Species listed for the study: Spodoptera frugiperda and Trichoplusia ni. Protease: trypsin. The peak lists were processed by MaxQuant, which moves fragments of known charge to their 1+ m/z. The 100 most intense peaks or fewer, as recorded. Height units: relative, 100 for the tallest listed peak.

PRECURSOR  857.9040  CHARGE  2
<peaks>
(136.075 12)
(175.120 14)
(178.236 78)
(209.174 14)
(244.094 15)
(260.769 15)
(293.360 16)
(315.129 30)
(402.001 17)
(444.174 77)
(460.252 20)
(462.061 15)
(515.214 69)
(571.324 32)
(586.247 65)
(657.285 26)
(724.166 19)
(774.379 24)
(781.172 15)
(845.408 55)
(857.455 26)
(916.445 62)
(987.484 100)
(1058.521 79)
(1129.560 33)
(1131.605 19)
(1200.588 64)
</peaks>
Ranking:
1. [Carbamyl]-EAAEAAAAAAAAQDAVDR (confidence 0.90)
Precursor mass error: +1.0 ppm
Cleavages seen: 12 of 17
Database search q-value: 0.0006
Precursor neutral mass: 1713.793 Da
Assigned peaks:
175.120: y1
244.094: b2
315.129: b3
444.174: b4
460.252: y4
515.214: b5
586.247: b6
657.285: b7
774.379: y7
845.408: y8
916.445: y9
987.484: y10
1058.521: y11
1129.560: y12
1200.588: y13